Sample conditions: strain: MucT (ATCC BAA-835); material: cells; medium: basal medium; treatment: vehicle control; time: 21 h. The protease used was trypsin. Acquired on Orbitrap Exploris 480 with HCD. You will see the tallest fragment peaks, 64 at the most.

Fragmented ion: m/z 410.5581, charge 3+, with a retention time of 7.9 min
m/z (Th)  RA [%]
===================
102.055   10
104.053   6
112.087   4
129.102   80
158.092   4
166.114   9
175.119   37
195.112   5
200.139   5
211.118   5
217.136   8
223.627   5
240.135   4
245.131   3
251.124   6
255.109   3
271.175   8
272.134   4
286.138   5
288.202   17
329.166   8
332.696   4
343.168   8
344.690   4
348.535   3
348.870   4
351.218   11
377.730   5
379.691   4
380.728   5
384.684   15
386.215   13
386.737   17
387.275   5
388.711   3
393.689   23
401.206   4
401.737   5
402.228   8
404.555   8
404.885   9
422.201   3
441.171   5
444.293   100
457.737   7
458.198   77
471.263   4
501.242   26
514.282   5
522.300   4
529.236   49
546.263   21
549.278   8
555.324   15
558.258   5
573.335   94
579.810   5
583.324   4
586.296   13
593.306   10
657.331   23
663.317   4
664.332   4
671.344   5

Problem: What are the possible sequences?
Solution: ADRDAKEGVIR
Confidence: firm, 99%

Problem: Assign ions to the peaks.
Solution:
175.119 y1 +R
288.202 y2 +I
387.275 y3 +V
444.293 y4 +G
573.335 y5 +E
351.218 y6²⁺ +K
386.737 y7²⁺ +A
522.300 y9²⁺ +RD
348.535 y9³⁺
579.810 y10²⁺ +D
343.168 b3 +ADR
458.198 b4 +D
529.236 b5 +A
657.331 b6 +K
329.166 b6²⁺
393.689 b7²⁺ +E
422.201 b8²⁺ +G
158.092 y1-NH3
271.175 y2-NH3
555.324 y5-H2O
377.730 y7-H2O²⁺
441.171 b4-NH3
384.684 b7-H2O²⁺
501.242 a5
404.555 parent-H2O³⁺
404.885 parent-NH3³⁺
200.139 int(AK)
272.134 int(DR)
286.138 int(EGV)
471.263 int(RDAK)
102.055 immonium E
112.087 immonium R-NH3
348.870 y9³⁺+i